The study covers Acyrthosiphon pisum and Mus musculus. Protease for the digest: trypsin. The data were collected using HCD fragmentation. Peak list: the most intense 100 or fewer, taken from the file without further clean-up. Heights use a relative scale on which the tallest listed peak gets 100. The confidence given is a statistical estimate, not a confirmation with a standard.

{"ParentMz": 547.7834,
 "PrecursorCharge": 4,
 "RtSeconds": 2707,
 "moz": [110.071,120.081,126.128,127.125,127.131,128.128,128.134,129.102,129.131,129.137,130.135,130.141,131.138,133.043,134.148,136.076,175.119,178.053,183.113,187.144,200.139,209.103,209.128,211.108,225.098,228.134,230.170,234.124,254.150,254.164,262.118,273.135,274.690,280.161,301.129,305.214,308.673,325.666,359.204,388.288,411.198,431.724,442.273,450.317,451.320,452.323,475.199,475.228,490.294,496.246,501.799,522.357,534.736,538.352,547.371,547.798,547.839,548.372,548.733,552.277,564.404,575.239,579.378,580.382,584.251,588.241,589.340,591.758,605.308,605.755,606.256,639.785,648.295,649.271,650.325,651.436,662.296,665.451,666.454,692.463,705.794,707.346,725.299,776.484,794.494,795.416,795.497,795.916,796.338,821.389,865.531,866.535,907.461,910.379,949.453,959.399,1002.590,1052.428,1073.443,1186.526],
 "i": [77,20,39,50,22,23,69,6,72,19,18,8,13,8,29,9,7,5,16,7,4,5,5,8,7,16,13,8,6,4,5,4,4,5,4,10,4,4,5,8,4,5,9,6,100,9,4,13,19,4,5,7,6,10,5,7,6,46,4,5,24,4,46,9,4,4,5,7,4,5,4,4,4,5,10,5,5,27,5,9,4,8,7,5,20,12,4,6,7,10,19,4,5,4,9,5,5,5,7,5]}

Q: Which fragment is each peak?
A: 451.320 y1, 110.071 imm(H), 129.131 reporter, 128.134 reporter, 127.125 reporter, 126.128 reporter, 134.148 reporter, 665.451 y3, 564.404 y2, 128.128 reporter, 127.131 reporter, 120.081 imm(F), 794.494 y4, 129.137 reporter, 865.531 y5, 130.135 reporter, 228.134 b2, 131.138 reporter, 795.416 y11++, 305.214 whole tag, 452.323 y1 13C, 136.076 imm(Y), 211.108 b2-NH3, 130.141 reporter, 234.124 internal NF-CO, 225.098 internal SH, 795.916 y11++ 13C, 776.484 y4-H2O, 666.454 y3 13C, 1002.590 y6, 662.296 b11++, 209.103 internal HA, 501.799 y6++, 1186.526 b10, 262.118 internal NF, 907.461 y13++, 866.535 y5 13C, 273.135 internal YH-CO, 200.139 a2, 301.129 internal YH, 795.497 y4 13C, 605.308 y13+++

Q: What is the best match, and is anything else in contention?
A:
1) LNFSHGTHEYHAETIK(tmtpro) [99%]